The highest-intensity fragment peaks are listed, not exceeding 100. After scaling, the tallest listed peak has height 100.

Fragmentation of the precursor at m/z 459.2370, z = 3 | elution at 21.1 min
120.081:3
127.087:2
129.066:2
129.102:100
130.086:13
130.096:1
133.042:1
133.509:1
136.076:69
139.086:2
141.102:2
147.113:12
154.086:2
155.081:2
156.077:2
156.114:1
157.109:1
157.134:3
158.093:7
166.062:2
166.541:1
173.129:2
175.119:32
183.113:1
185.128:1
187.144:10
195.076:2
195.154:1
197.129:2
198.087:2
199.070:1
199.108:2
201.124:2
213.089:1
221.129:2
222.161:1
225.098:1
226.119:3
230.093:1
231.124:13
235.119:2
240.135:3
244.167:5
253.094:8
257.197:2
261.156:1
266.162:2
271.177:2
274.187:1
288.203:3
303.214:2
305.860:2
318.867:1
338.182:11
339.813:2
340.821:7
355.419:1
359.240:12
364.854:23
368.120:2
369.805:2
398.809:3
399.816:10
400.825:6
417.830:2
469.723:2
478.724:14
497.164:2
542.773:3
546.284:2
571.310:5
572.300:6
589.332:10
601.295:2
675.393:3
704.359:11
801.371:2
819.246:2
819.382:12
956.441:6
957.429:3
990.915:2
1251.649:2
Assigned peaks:
- imm(Y), 136.076
- y(1), 175.119
- y(8)++, 478.724
- y(7), 819.382
- y(3), 359.240
- y(6), 704.359
- y(5), 589.332
- y(1)-NH3, 158.093
- y(5)-NH3, 572.300
- y(8), 956.441
- y(2), 288.203
- y(9)++, 542.773
- y(2)-NH3, 271.177
- internal HDD, 368.120
- y(8)-H2O++, 469.723
- b(10)++, 601.295
- y(7)-H2O, 801.371
- internal HDDE, 497.164
- y(1)-H2O, 157.109
Peptide: YKKHDDETALR
Match probability: 0.99
PTMs: none; Elemental formula: C59H94N18O20; Intensity explained: 38%; Cleavages seen: 8 of 10; Source protein: site-specific DNA-methyltransferase (adenine-specific) (hsdM-1, Q73QS4); Organism: Treponema denticola; Precursor neutral mass: 1374.689 Da; Order not shown by the fragments: Y1-K2, E7-T8

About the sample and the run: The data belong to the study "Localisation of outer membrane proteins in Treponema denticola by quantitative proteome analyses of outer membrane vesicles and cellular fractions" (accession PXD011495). The sample is from Treponema denticola ATCC 35405. Conditions of this sample: strain: ATCC 35405. Digestion: trypsin. The spectra were recorded on Q Exactive.